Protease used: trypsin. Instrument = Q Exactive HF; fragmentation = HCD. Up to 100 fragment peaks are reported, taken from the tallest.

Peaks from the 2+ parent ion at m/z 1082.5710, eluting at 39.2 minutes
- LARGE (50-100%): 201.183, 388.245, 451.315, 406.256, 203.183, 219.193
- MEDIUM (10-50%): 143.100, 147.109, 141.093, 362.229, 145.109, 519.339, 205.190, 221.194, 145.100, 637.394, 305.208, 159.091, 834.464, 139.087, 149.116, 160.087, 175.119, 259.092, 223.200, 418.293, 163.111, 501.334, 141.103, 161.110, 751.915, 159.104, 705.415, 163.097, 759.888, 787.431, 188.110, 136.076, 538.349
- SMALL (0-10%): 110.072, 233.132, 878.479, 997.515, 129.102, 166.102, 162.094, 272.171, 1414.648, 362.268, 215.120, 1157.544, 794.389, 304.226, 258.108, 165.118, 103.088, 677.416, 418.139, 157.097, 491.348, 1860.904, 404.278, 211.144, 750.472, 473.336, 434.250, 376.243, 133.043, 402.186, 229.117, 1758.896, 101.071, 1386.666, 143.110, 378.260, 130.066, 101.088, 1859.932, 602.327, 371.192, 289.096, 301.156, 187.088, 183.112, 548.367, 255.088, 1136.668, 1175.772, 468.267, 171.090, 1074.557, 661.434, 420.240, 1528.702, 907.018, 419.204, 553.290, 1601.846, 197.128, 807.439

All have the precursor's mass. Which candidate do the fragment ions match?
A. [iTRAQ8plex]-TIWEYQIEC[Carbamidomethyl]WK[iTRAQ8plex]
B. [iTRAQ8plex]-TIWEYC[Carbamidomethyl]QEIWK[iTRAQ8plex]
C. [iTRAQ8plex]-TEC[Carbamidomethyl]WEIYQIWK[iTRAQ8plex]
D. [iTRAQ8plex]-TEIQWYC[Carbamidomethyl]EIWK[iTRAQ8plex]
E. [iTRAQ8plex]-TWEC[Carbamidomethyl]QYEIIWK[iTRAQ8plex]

Candidate B. Per candidate, the matched b and y ions number 8 for A, 11 for B, 6 for C, 6 for D and 6 for E.

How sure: high, 99%
Marked peaks: {"Imm-Q": 101.071, "Imm-C(cam)": 133.043, "Imm-Y": 136.076, "Imm-W": 159.091, "tag ion": 305.208, "a1": 378.260, "b1": 406.256, "y1": 451.315, "a2": 491.348, "b2-18": 501.334, "b2": 519.339, "y2": 637.394, "a3": 677.416, "b3": 705.415, "y3": 750.472, "b4": 834.464, "b5": 997.515, "b6": 1157.544, "b8": 1414.648, "y10": 1758.896}